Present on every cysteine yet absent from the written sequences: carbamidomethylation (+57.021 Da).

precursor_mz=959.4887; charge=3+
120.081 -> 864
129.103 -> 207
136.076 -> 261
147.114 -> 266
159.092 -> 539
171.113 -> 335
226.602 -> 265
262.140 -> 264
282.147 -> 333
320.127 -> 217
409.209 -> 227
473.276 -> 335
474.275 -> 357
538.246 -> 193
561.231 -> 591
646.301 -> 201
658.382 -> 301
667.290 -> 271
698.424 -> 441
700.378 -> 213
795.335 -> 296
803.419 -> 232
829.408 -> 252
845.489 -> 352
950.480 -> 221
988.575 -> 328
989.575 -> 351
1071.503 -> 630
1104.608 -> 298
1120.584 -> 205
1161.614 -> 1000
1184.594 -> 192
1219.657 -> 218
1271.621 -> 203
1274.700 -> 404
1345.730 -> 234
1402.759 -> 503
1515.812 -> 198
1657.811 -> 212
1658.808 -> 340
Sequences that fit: {"FN[+0.9840]GLAWLFLGVPTTSSLLYQEEFDK": 0.95}
Modified residues: deamidation on N2 | Calculated monoisotopic mass: 2875.4320 Da | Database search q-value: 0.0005
Explained peaks: imm(F) 120.08, y8 1071.50, imm(W) 159.09, y14 M+1 1658.81, internal GL 171.11, y5 667.29, y1 147.11, y2 262.14, imm(Y) 136.08, y14^2+ 829.41, b7 803.42, y3 409.21, b8 950.48, b11 1219.66, b3 320.13, y14 1657.81, y1-H2O 129.10, b10 1120.58, y10 1271.62, y4 538.25, y9 1184.59

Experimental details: The biological source of the sample is Arabidopsis thaliana. The sample: strain: Col-0; genotype: wild type; treatment: 15N metabolic labelling. The proteins underwent trypsin digestion. The instrument was Orbitrap Exploris 240, and the fragmentation method was HCD.